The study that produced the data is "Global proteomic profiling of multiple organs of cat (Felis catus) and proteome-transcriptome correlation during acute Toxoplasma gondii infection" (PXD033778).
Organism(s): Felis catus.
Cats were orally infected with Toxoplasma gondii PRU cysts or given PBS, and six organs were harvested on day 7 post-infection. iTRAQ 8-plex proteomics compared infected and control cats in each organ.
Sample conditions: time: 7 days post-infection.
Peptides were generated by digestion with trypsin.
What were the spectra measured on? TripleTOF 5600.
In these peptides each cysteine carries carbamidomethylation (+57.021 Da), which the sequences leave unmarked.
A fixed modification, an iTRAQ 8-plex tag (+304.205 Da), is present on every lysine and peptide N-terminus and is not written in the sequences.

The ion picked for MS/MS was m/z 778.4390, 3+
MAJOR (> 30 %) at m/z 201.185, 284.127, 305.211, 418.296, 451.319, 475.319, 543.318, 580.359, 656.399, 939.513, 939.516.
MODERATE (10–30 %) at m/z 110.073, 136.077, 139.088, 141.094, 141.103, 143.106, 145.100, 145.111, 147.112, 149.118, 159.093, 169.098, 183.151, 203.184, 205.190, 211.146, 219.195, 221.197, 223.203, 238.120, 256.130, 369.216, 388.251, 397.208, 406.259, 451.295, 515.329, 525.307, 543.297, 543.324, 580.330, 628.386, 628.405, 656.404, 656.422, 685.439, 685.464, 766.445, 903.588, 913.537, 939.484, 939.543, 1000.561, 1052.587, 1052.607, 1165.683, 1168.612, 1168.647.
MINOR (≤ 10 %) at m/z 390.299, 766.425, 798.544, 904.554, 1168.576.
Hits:
- THLPADILPASFWEK [confident, 99%]
Modifications: only the fixed ones
Elemental formula: C96[13C]14H169N25[15N]2O28
Calculated mass: 2332.3041 Da
Precursor mass error: -3.8 ppm
Intensity explained: 36%
Backbone bonds with an ion: 9 of 14
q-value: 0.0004
Precursor neutral mass: 2332.295 Da
Marked peaks:
939.516: b6+
451.319: y1+
543.318: b2+
580.359: y2+
305.211: cleaved tag
1168.647: y7+
766.445: y3+
406.259: b1+
256.130: int(PAS)
1052.607: b7+
628.405: a3+
525.307: b2-H2O+
238.120: int(PAS-H2O)
159.093: immonium W
1165.683: b8+
515.329: a2+
369.216: int(LPAS)
397.208: int(LPAD)
110.073: immonium H
656.404: b3+